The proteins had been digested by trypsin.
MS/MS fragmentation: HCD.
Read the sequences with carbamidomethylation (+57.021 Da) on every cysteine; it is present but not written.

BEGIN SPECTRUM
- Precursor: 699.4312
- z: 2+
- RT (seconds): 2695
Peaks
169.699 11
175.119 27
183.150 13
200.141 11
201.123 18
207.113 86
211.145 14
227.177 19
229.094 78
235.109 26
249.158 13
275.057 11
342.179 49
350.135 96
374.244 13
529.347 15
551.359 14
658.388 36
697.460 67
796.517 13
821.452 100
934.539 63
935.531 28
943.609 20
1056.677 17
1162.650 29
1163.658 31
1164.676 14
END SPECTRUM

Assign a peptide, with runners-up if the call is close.
NNLLFVPLINIK (99%)

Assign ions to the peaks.
229.094 -> b2, 697.460 -> y6, 342.179 -> b3, 943.609 -> y8, 1056.677 -> y9, 551.359 -> int PLINI, 796.517 -> y7, 374.244 -> y3
Probably mixed in: SFDLLYELIQR/2 at m/z 698.88, with 175.119 -> y1, 235.109 -> b2, 350.135 -> b3, 529.347 -> y4, 658.388 -> y5, 821.452 -> y6, 934.539 -> y7, 1162.650 -> y9